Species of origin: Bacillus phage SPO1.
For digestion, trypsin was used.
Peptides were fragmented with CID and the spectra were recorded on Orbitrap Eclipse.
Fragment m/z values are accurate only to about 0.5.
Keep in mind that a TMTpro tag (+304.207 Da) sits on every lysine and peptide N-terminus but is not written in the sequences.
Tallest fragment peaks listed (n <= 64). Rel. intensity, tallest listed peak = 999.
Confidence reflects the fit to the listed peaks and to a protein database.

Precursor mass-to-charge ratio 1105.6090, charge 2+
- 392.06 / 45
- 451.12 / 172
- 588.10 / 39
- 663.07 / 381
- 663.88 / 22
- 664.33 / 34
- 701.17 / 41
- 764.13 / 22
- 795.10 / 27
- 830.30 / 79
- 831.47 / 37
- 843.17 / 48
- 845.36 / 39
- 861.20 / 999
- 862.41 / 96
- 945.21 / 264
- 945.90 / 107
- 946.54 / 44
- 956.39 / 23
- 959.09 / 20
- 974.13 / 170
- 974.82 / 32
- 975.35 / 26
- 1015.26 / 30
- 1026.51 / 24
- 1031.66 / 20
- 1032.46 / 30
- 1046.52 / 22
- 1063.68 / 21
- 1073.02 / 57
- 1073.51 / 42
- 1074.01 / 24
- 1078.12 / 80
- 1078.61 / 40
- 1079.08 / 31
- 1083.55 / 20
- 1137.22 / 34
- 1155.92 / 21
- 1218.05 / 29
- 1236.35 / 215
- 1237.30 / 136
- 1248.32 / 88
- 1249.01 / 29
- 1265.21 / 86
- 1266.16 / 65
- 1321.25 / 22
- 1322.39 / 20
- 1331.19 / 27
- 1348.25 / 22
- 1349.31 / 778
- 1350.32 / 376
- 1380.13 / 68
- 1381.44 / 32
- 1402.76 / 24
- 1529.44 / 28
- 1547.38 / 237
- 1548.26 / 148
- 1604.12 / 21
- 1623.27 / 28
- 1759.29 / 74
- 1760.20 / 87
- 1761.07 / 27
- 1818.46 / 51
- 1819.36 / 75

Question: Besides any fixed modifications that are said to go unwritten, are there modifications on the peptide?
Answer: None to report.

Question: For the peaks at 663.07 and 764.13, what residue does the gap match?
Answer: With a residue mass of 101.05, threonine (T) matches the gap of 101.06.

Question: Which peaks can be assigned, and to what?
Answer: y1 +K = 451.12; y3 +PD = 663.07; y4 +T = 764.13; y5 +P = 861.20; y6 +L = 974.13; y7 +Y = 1137.22; y8 +Q = 1265.21; b1 +S = 392.06; b3 +PV = 588.10; b4 +L = 701.17; b5 +E = 830.30; b6 +D = 945.21; b8 +QY = 1236.35; b9 +L = 1349.31; b11 +PT = 1547.38; y5-H2O = 843.17; y6-H2O = 956.39; y8-NH3 = 1248.32; b11-H2O = 1529.44; y3 isotope = 663.88; b5 isotope = 831.47; b8 isotope = 1237.30; y8 isotope = 1266.16; b9 isotope = 1350.32; b11 isotope = 1548.26

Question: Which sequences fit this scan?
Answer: SPVLEDQYLPTPDK
Confidence: 99%
Next best: none found

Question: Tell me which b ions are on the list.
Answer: b1, b3, b4, b5, b6, b8, b9 and b11.

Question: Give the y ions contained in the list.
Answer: y1, y3, y4, y5, y6, y7 and y8.